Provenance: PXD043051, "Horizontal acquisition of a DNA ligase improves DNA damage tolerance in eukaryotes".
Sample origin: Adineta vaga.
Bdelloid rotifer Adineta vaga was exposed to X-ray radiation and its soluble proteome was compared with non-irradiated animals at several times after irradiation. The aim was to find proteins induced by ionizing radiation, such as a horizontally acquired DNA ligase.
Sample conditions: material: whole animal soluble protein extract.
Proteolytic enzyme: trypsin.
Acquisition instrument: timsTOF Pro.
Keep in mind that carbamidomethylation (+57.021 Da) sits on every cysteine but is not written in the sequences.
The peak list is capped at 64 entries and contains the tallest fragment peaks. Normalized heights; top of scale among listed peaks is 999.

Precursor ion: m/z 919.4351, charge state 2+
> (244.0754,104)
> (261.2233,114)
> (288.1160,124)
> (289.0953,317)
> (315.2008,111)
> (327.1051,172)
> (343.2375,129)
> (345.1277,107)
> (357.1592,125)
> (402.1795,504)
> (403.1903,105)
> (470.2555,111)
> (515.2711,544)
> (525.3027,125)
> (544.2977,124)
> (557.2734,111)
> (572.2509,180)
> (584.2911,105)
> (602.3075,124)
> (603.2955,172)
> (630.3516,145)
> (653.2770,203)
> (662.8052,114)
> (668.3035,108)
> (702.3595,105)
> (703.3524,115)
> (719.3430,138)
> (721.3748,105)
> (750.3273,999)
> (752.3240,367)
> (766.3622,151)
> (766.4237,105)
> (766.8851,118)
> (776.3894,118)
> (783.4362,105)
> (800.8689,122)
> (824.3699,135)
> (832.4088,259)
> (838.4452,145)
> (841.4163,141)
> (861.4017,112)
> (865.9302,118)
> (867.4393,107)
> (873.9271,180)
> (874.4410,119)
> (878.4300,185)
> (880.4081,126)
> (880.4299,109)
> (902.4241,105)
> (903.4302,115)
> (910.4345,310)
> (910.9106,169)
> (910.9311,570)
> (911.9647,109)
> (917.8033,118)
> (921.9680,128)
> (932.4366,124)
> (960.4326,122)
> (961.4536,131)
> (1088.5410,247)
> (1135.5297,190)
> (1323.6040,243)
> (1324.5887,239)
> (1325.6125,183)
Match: CQLLSTQEKPSCVCK
Match probability: 99%
Mods: only the fixed ones
Precursor error: +1.3 ppm
Cleavages seen: 9 of 14
Residues the ladder does not order: C1-Q2, Q7-E8, S11-V13, C14-K15
Fragment ions: 750.3273 [y6], 910.9311 [prec-H2O++ isotope], 515.2711 [b4], 402.1795 [b3], 289.0953 [b2], 910.4345 [prec-H2O++], 1088.5410 [b9], 1323.6040 [y11], 653.2770 [y5], 1135.5297 [y9], 878.4300 [y7], 910.9106 [prec-NH3++], 766.3622 [b13++], 602.3075 [b5], 960.4326 [b8], 766.8851 [y13-NH3++], 703.3524 [b6], 861.4017 [y7-NH3], 584.2911 [b5-H2O]